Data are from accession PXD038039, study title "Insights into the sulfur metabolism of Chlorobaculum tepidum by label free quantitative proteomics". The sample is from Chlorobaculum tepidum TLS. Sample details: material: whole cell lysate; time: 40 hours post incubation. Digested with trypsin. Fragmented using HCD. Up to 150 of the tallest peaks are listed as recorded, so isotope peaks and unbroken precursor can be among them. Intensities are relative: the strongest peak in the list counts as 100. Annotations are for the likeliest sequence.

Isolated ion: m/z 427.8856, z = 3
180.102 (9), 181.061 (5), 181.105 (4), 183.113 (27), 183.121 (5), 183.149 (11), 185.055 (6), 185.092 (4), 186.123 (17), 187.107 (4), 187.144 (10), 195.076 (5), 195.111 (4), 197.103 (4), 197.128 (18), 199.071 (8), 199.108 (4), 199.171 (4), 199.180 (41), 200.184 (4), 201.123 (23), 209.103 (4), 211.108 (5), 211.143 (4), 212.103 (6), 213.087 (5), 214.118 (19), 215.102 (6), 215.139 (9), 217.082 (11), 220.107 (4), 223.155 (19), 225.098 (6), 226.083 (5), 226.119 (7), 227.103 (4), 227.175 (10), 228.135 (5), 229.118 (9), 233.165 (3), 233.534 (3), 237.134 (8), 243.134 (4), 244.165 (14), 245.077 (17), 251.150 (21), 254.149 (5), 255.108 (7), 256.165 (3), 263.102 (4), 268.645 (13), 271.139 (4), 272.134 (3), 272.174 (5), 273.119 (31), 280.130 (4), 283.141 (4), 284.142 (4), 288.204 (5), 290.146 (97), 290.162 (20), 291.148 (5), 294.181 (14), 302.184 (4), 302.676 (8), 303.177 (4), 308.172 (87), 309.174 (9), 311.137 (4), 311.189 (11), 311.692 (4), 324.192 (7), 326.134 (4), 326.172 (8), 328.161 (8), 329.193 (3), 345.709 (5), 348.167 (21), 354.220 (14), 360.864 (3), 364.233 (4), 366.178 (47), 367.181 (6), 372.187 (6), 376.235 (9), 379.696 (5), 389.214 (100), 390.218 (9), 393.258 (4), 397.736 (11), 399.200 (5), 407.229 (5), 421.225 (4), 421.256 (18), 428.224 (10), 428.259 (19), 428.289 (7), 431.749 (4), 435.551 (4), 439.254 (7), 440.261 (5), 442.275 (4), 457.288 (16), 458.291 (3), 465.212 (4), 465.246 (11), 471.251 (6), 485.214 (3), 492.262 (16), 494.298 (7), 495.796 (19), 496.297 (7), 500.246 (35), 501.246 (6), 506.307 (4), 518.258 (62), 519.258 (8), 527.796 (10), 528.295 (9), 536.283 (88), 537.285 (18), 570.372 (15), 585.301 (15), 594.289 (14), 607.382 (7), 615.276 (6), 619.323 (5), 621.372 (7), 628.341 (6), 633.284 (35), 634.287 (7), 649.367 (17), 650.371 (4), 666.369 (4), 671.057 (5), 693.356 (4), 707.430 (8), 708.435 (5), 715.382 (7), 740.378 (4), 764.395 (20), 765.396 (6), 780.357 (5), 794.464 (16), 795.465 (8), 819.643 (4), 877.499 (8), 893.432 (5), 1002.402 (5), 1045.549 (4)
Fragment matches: 187.11 (internal-VD-CO), 195.11 (y3(2+)), 201.12 (internal-ID-CO), 215.10 (internal-VD), 217.08 (internal-DE-CO), 223.16 (internal-HI-CO), 229.12 (internal-ID), 237.13 (internal-VH), 245.08 (internal-DE), 251.15 (internal-HI), 268.65 (b5(2+)), 272.13 (y2-H2O), 273.12 (y2-NH3), 290.15 (y2), 290.16 (b3-H2O), 291.15 (y2 13C), 308.17 (b3), 309.17 (b3 13C), 366.18 (internal-HID), 367.18 (internal-HID 13C), 372.19 (y3-NH3), 389.21 (y3), 390.22 (y3 13C), 393.26 (a4), 421.26 (b4), 465.25 (internal-VHID), 500.25 (y4-H2O), 501.25 (y4-H2O 13C), 518.26 (y4), 519.26 (y4 13C), 536.28 (b5), 537.29 (b5 13C), 615.28 (y5-H2O), 621.37 (a6), 633.28 (y5), 634.29 (y5 13C), 649.37 (b6), 650.37 (b6 13C), 764.40 (b7), 765.40 (b7 13C), 893.43 (b8)
Candidates, best first:
* AVHIDLDEVDR, 99%
Modifications: none
Elemental formula: C54H88N16O20
Calculated mass: 1280.6361 Da
Error: -0.9 ppm
Bond coverage: 7 of 10
Neutral mass: 1280.635 Da